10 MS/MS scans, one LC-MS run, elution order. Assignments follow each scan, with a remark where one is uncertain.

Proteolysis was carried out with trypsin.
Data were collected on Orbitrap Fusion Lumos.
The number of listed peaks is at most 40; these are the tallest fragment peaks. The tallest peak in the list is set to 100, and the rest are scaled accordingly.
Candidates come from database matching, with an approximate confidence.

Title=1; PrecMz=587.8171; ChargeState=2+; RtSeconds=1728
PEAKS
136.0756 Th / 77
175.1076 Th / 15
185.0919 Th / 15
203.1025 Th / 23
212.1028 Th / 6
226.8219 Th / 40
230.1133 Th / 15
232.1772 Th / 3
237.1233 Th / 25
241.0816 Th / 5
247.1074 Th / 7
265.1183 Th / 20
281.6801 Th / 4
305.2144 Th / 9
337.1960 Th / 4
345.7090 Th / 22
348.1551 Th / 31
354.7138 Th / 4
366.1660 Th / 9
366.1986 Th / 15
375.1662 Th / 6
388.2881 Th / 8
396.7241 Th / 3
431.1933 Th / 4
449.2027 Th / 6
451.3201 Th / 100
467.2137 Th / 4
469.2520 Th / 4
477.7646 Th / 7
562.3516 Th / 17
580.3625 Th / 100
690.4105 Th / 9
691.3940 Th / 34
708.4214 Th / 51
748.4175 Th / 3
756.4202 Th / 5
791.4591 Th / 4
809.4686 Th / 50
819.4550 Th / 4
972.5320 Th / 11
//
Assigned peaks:
451.3201: y_1
580.3625: y_2
136.0756: imm. Y
708.4214: y_3
809.4686: y_4
691.3940: y_3-NH3
348.1551: b_3-H2O
237.1233: int. TY-CO
203.1025: b_2
265.1183: int. TY
562.3516: y_2-H2O
175.1076: a_2
185.0919: b_2-H2O
230.1133: int. TQ
972.5320: y_5
690.4105: y_3-H2O
305.2144: intact tag
366.1660: b_3
247.1074: int. TY-H2O
477.7646: y_5-H2O++
449.2027: b_4-H2O
212.1028: int. TQ-H2O
791.4591: y_4-H2O
467.2137: b_4
396.7241: y_4-NH3++
Leading candidate: TTYTQEK[+304.2071] (99%)
Chemical formula: C45[13C]7H84N10[15N]2O18; Precursor error: -0.5 ppm

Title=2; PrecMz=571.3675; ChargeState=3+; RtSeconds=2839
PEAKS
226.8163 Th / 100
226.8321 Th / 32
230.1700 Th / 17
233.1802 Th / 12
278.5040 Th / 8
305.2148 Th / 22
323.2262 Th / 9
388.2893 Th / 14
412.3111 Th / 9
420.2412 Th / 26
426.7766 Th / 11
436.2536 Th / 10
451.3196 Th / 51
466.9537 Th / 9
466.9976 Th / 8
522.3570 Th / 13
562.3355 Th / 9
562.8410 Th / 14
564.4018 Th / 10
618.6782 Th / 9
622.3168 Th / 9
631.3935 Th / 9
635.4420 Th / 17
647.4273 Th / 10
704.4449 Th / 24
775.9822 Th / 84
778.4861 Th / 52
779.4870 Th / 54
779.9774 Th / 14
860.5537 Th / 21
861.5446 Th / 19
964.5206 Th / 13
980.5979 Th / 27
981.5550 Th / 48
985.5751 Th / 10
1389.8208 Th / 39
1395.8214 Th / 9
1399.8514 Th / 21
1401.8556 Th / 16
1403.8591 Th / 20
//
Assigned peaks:
451.3196: y_1
305.2148: intact tag
860.5537: y_5
635.4420: y_3
522.3570: y_2
426.7766: b_2++
631.3935: b_6++
Leading candidate: [+304.2071]-K[+304.2071]DPQLAK[+304.2071] (35%); alternatively [+304.2071]-N[+0.9840]K[+304.2071]PQALK[+304.2071] (25%)
The fragments do not clearly separate these candidates.

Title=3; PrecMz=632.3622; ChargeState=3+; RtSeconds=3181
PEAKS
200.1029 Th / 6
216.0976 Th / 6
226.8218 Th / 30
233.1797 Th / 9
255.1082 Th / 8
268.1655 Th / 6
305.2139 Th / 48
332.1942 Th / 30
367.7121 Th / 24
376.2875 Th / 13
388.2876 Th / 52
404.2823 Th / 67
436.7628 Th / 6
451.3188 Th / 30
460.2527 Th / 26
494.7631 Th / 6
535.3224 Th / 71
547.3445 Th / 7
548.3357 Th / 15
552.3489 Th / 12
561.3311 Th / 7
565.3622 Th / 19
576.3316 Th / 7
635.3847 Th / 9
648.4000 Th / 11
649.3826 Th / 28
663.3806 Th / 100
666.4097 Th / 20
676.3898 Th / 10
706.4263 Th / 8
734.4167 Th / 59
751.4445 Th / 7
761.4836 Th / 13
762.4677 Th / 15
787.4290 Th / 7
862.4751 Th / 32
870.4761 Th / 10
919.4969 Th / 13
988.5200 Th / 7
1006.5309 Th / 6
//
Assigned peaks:
663.3806: b_3
535.3224: b_2
404.2823: b_1
734.4167: b_4
305.2139: intact tag
862.4751: b_5
451.3188: y_1
649.3826: y_3-NH3
666.4097: y_3
565.3622: y_2
762.4677: y_4-NH3
548.3357: y_2-NH3
919.4969: b_6
761.4836: y_4-H2O
376.2875: a_1
648.4000: y_3-H2O
635.3847: a_3
706.4263: a_4
255.1082: int. QGS[-18.0106]
988.5200: b_7
200.1029: int. QA
216.0976: int. TN
Leading candidate: [+304.2071]-VMQAQGS[-18.0106]QLTNK[+304.2071] (70%)

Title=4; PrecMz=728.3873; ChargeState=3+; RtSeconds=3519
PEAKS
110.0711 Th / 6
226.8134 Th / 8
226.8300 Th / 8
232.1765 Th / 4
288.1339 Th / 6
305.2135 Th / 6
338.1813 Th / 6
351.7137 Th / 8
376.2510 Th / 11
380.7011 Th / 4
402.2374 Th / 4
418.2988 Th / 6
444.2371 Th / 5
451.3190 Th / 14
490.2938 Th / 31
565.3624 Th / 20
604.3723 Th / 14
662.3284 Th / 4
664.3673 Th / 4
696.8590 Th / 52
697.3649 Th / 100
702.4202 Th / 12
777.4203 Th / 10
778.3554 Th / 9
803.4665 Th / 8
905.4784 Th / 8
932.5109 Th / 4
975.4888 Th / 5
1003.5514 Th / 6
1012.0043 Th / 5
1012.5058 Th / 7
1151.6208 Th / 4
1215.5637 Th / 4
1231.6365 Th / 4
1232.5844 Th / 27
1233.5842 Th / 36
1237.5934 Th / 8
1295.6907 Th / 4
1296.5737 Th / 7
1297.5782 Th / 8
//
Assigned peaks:
490.2938: b_2
565.3624: y_2
451.3190: y_1
702.4202: y_3
376.2510: b_1
777.4203: b_4
905.4784: b_5
351.7137: y_3++
803.4665: y_4
305.2135: intact tag
110.0711: imm. H
1003.5514: y_6
932.5109: y_5
402.2374: y_4++
Leading candidate: [+304.2071]-ANPW[+3.9949]QQFAETHNK[+304.2071] (90%)
Chemical formula: C85[13C]14H149N23[15N]4O28; Precursor error: -0.7 ppm

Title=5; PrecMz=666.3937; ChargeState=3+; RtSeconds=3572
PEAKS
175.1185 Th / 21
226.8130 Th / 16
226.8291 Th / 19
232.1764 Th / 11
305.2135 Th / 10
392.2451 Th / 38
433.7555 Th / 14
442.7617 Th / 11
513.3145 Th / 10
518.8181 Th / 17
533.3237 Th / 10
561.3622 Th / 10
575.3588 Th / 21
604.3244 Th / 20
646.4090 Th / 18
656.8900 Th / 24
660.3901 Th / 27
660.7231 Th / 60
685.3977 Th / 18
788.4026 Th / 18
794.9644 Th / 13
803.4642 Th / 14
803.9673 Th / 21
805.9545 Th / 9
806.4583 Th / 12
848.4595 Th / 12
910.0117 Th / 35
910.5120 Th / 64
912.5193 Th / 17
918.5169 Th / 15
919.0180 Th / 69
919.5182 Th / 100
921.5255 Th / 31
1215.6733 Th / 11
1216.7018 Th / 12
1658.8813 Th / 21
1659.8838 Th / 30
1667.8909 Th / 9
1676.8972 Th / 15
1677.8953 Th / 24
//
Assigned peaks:
660.7231: prec-NH3+++
392.2451: b_1
660.3901: prec-H2O+++
656.8900: b_6++
575.3588: b_5++
175.1185: y_1
803.9673: y_11++ M+1
604.3244: b_3
685.3977: y_6
518.8181: b_4++
803.4642: y_11++
806.4583: b_9++ M+1
848.4595: y_7
305.2135: intact tag
805.9545: b_9++
Leading candidate: [+304.2071]-SPDK[+304.2071]IYP[+15.9949]GQVLR (70%)

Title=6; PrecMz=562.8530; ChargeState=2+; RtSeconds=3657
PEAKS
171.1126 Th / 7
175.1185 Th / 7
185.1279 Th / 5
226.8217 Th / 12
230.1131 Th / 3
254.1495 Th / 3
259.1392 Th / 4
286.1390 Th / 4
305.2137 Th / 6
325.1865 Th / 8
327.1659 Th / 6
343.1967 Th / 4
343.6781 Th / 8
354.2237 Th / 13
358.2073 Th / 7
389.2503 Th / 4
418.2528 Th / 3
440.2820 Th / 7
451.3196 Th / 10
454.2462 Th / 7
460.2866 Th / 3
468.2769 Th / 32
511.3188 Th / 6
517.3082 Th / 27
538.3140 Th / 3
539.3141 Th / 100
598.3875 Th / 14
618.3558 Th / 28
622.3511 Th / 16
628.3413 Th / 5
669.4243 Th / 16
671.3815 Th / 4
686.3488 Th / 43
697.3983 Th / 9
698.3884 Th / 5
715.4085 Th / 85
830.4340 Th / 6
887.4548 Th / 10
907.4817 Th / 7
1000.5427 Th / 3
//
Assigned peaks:
669.4243: y_3
598.3875: y_2
451.3196: y_1
325.1865: b_4-H2O
305.2137: intact tag
185.1279: b_2
343.1967: b_4
Leading candidate: LAASIAFK[+304.2071] (80%)

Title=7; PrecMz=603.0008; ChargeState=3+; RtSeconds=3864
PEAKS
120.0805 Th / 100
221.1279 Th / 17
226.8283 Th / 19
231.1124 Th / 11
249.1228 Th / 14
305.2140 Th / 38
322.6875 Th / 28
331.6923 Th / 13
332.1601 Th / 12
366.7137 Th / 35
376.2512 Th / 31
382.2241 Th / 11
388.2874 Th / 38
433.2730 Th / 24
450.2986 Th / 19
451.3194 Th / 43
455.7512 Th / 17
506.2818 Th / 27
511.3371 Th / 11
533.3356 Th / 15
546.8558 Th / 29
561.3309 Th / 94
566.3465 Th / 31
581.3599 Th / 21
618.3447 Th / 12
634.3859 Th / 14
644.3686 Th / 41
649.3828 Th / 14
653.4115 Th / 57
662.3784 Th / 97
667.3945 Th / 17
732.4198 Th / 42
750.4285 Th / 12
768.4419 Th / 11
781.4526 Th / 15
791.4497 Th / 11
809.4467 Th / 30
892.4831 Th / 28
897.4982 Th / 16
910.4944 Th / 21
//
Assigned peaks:
120.0805: imm. F
662.3784: b_4
561.3309: b_3
451.3194: y_1
732.4198: y_4-H2O
644.3686: b_4-H2O
305.2140: intact tag
366.7137: y_4-H2O++
376.2512: b_1
566.3465: y_2
809.4467: b_5
892.4831: b_6-H2O
433.2730: b_2
910.4944: b_6
221.1279: int. TF-CO
667.3945: y_3
897.4982: y_5
533.3356: a_3
781.4526: a_5
649.3828: y_3-H2O
634.3859: a_4
249.1228: int. TF
332.1601: int. TFT[-18.0106]
750.4285: y_4
231.1124: int. FT[-18.0106]
Leading candidate: [+304.2071]-AGQTFTFT[-18.0106]TDK[+304.2071] (60%); alternatively [+304.2071]-AGQTFTFTT[-18.0106]DK[+304.2071] (20%)
The fragments leave the site open.

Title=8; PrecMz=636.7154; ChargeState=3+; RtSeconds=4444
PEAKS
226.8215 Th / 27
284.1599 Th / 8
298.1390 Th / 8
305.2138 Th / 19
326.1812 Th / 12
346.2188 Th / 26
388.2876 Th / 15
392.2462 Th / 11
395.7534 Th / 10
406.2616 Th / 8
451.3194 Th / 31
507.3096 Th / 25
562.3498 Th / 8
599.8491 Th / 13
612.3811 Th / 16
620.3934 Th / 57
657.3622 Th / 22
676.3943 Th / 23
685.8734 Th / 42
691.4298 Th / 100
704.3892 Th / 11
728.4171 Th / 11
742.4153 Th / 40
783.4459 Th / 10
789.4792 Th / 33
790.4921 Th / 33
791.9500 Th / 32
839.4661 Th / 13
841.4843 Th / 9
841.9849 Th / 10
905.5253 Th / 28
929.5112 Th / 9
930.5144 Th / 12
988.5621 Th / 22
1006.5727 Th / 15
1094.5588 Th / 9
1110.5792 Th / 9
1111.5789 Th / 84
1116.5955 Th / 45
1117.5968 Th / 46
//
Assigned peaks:
691.4298: b_4
620.3934: b_3
790.4921: b_5
789.4792: y_4
451.3194: y_1
905.5253: b_6
507.3096: b_2
676.3943: y_3
988.5621: b_7-H2O
305.2138: intact tag
1006.5727: b_7
406.2616: b_1
562.3498: y_2-NH3
Leading candidate: [+304.2071]-TTIAVDTIIN[-17.0265]QK[+304.2071] (55%); alternatively [+304.2071]-TTIAVDTIINQ[-17.0265]K[+304.2071] (20%)
The fragments leave the site open.

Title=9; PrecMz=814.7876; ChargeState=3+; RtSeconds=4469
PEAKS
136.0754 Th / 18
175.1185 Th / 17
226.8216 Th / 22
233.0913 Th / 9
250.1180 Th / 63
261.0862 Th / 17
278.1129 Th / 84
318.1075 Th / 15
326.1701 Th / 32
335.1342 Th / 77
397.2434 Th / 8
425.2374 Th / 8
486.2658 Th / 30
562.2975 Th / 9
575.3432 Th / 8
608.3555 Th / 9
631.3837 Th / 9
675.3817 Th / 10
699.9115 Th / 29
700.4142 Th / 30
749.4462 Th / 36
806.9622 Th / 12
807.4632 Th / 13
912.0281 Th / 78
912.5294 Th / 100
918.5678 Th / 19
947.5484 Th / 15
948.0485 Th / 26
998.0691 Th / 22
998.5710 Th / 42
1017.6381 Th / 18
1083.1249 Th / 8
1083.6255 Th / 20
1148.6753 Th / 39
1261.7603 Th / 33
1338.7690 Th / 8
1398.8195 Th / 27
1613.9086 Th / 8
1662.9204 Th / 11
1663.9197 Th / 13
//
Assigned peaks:
912.5294: y_13++ M+1
278.1129: b_2
912.0281: y_13++
335.1342: b_3
250.1180: a_2
998.5710: y_15++ M+1
1148.6753: y_7
749.4462: y_10++
1261.7603: y_8
326.1701: int. PID
486.2658: y_4
700.4142: y_9++ M+1
699.9115: y_9++
1398.8195: y_9
948.0485: y_14++ M+1
998.0691: y_15++
1083.6255: y_17++ M+1
918.5678: y_5
136.0754: imm. Y
1017.6381: y_6
175.1185: y_1
261.0862: b_2-NH3
947.5484: y_14++
318.1075: b_3-NH3
807.4632: y_11++ M+1
806.9622: y_11++
675.3817: int. PIDVHL
631.3837: y_8++
562.2975: int. PIDVH
425.2374: int. PIDV
1083.1249: y_17++
Leading candidate: NYGITAPIDVHLMVK[+304.2071]PVDR (99%)
Chemical formula: C104[13C]7H181N27[15N]2O30S; Precursor error: -0.6 ppm

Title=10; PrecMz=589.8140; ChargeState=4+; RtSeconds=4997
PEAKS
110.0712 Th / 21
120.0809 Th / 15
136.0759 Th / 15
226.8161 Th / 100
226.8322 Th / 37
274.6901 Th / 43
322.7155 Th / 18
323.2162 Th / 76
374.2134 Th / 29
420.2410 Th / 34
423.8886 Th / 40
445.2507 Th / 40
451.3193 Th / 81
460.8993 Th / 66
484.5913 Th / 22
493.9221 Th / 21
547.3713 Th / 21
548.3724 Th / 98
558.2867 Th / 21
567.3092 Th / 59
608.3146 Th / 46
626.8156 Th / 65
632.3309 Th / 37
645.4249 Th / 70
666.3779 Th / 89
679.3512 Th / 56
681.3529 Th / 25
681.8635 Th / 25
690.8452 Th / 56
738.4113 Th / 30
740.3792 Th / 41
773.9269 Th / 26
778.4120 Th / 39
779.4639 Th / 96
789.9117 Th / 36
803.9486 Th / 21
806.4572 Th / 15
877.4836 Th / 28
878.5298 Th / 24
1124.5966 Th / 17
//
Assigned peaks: -
Leading candidate: unassigned